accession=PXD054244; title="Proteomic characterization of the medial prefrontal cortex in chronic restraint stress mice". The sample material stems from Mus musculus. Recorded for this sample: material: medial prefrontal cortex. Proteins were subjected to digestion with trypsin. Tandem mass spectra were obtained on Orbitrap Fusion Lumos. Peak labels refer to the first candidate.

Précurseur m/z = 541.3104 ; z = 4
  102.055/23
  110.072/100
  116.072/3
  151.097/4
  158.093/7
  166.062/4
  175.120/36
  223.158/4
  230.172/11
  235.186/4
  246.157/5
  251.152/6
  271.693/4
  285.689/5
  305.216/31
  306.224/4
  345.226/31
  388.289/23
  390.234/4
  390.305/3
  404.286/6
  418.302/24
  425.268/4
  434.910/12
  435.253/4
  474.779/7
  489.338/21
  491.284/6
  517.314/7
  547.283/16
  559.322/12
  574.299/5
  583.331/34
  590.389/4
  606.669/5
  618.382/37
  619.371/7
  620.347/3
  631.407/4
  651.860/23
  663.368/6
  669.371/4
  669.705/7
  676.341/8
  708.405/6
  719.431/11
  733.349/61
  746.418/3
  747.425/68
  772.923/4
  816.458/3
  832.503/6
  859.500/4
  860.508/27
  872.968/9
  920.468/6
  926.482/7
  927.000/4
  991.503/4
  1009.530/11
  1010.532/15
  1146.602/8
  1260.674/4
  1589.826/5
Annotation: 102.055 E immonium, 110.072 H immonium, 158.093 y(1)-NH3, 175.120 y(1), 223.158 internal LH-CO, 246.157 y(2), 251.152 internal LH, 305.216 whole tag, 345.226 y(3), 390.305 a(1), 418.302 b(1), 434.910 y(9)+++, 489.338 b(2), 547.283 y(5), 583.331 y(8)++, 590.389 a(3), 606.669 b(11)+++, 618.382 b(3), 651.860 y(9)++, 663.368 b(13)+++, 708.405 y(10)++, 719.431 a(4), 733.349 y(7), 747.425 b(4), 772.923 y(11)++, 860.508 b(5), 872.968 y(13)++
Hits:
1. (tmtpro)-LAEELHK(tmtpro)GESDVAR, 0.99
Share of listed intensity explained: 73%
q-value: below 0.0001
Source protein: MMS19 nucleotide excision repair protein homolog (Mms19, Q9D071)
Position in protein: 530-543
Protein's organism: Mus musculus
Residues whose order the peaks leave open: G8-E9, S10-D11